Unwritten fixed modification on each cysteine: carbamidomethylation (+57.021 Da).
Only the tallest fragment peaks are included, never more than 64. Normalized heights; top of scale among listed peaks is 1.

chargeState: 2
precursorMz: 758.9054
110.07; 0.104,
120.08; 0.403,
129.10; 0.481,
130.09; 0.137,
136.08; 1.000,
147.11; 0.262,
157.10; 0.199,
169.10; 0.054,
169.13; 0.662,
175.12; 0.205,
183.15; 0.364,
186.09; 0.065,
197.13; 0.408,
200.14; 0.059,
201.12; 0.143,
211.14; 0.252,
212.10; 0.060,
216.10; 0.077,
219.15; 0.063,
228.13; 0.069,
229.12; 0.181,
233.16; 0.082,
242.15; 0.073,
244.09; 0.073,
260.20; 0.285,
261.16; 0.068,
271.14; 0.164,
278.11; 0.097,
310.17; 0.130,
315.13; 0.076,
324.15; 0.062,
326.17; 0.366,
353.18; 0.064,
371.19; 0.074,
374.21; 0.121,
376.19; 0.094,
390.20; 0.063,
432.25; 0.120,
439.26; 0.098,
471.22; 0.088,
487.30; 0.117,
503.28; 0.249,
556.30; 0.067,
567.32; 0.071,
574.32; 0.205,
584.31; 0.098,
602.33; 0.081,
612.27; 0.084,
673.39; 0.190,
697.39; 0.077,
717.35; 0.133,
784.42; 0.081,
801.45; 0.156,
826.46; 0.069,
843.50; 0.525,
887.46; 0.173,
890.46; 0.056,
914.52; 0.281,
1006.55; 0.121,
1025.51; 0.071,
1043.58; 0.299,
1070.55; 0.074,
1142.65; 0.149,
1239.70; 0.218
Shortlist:
1. GGYPVELQVAAGDLK (high)
PTMs: none | Formula: C68H109N17O22 | Cleavages seen: 10 of 14 | Precursor neutral mass: 1515.796 Da
Peak labels:
  136.08 immonium Y
  129.10 y1-H2O
  326.17 internal-PVE
  1043.58 y10
  260.20 y2
  147.11 y1
  503.28 y5
  1239.70 y12
  574.32 y6
  673.39 y7
  801.45 y8
  1142.65 y11
  130.09 y1-NH3
  432.25 y4
  439.26 internal-PVEL
  278.11 b3
  784.42 y8-NH3
  371.19 internal-ELQ
  244.09 internal-AGD
  242.15 internal-VAA
  567.32 internal-PVELQ
  353.18 internal-ELQ-H2O

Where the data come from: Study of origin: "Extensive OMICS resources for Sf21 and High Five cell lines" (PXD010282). The study's record names Spodoptera frugiperda and Trichoplusia ni. The sample: strain: Sf21; material: cells; extract: tryptic peptides, high pH reversed-phase prefractionated; method: MaxQuant Andromeda peak list, HCD FTMS. Enzymatic digestion was performed using trypsin. Note that fragments of known charge are reported as if singly charged.